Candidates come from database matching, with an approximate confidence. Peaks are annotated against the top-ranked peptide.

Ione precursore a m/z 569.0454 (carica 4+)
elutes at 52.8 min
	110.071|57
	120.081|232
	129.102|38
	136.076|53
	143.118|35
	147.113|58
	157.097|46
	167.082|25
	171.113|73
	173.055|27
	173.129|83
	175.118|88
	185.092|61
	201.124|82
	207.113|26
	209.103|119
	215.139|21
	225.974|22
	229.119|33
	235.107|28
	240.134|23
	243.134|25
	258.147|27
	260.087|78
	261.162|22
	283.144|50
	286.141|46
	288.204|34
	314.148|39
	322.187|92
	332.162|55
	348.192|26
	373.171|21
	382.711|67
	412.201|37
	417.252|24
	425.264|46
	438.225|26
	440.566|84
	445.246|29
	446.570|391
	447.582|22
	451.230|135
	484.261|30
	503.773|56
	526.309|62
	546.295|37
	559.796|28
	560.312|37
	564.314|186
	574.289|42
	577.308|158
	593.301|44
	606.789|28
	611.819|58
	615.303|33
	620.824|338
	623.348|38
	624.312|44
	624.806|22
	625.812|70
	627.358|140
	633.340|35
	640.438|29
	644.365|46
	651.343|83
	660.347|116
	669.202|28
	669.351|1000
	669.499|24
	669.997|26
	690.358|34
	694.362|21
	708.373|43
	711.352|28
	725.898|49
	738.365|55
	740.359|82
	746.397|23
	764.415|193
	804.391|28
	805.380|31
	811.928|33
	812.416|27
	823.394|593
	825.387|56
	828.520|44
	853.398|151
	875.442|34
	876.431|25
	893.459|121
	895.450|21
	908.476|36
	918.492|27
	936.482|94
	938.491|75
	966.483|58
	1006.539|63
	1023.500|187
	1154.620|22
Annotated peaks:
m/z 175.12: y1
m/z 288.20: y2
m/z 425.26: y3
m/z 526.31: y4
m/z 627.36: y5
m/z 764.42: y6
m/z 382.71: y6++
m/z 893.46: y7
m/z 1006.54: y8
m/z 503.77: y8++
m/z 577.31: y9++
m/z 620.82: y10++
m/z 669.35: y11++
m/z 446.57: y11+++
m/z 725.90: y12++
m/z 484.26: y12+++
m/z 209.10: b2
m/z 322.19: b3
m/z 451.23: b4
m/z 564.31: b5
m/z 651.34: b6
m/z 708.37: b7
m/z 823.39: b8
m/z 412.20: b8++
m/z 936.48: b9
m/z 746.40: y6-H2O
m/z 875.44: y7-H2O
m/z 876.43: y7-NH3
m/z 438.23: y7-H2O++
m/z 611.82: y10-H2O++
m/z 660.35: y11-H2O++
m/z 633.34: b6-H2O
m/z 690.36: b7-H2O
m/z 805.38: b8-H2O
m/z 623.35: a6
m/z 157.10: PS-CO internal
m/z 167.08: PS-H2O internal
m/z 173.06: GD internal
m/z 173.13: LS-CO internal
m/z 185.09: PS internal
m/z 201.12: LS internal
m/z 207.11: SF-CO internal
m/z 215.14: LE-CO internal
m/z 229.12: DL internal
m/z 235.11: SF internal
m/z 240.13: LSG-H2O internal
m/z 243.13: LE internal
m/z 258.15: LSG internal
m/z 260.09: SGD internal
m/z 261.16: FL internal
m/z 286.14: GDL internal
m/z 314.15: PSF-H2O internal
m/z 332.16: PSF internal
m/z 348.19: SFL internal
m/z 373.17: LSGD internal
m/z 445.25: LPSF internal
m/z 574.29: PSFLE internal
m/z 110.07: immonium H
m/z 120.08: immonium F
Sequence: AHLELSGDLPSFLEHTTHIR (confidence 0.99)
Modified residues: none; Chemical formula: C101H157N29O31; Calculated monoisotopic mass: 2272.1600 Da; Mass error: -3.3 ppm; Cleavages seen: 18 of 19; Measured neutral mass: 2272.152 Da; Residues the ladder does not order: A1-H2

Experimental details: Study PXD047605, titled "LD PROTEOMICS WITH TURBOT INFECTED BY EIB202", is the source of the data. The sample was sourced from Scophthalmus maximus. Recorded for this sample: material: liver lipid droplets; time: 48 hours post-injection; treatment: PBS injection (control). Protease used: trypsin. The peptide ions were fragmented by HCD; the mass spectrometer was Q Exactive HF.